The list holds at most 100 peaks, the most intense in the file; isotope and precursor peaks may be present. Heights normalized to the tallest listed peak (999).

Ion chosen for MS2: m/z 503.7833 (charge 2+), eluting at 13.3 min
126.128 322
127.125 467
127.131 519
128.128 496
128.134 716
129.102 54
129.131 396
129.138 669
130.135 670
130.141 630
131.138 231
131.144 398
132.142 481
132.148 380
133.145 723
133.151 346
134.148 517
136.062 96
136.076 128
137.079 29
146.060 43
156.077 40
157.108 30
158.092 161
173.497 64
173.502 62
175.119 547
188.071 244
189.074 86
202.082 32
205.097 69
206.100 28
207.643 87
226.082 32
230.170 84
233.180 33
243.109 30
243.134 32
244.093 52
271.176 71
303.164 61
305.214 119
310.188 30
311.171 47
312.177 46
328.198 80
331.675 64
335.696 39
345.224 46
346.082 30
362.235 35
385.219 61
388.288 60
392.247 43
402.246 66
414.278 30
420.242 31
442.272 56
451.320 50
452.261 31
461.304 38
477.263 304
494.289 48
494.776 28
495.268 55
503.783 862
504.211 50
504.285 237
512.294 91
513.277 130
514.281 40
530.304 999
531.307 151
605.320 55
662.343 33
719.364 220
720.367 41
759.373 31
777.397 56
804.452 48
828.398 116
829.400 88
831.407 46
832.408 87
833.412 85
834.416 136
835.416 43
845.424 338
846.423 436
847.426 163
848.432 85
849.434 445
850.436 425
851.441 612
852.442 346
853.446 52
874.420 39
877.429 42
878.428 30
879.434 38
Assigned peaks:
175.119	y1 +R
345.224	y3 +GL
402.246	y4 +G
530.304	y5 +Q
362.235	b1 +(tmtpro)-G
477.263	b2 +D
605.320	b3 +Q
662.343	b4 +G
719.364	b5 +G
157.108	y1-18
158.092	y1-17
271.176	y2-17
328.198	y3-17
385.219	y4-17
513.277	y5-17
494.776	prec-18^2
495.268	prec-17^2
503.783	prec^2
243.109	QGG internal
305.214	tag ion
126.128	reporter
127.125	reporter
127.131	reporter
128.128	reporter
128.134	reporter
129.131	reporter
129.138	reporter
130.135	reporter
130.141	reporter
131.138	reporter
131.144	reporter
132.142	reporter
132.148	reporter
133.145	reporter
133.151	reporter
134.148	reporter
504.285	prec^2+i
514.281	y5-17+i
531.307	y5+i
720.367	b5+i
Match: (tmtpro)-GDQGGLR
P(correct): 99%
Close rivals: none found
Mods: a TMTpro tag on the N-terminus
Molecular formula: C35[13C]7H72N12[15N]2O14
Precursor mass error: -0.7 ppm
Backbone bonds with an ion: 6 of 6
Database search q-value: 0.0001
Stretches of unproven order: none

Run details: This one is from Rattus norvegicus. Conditions of this sample: material: whole brain. Protease: trypsin. Peptides were fragmented with HCD and the spectra were recorded on Orbitrap Fusion.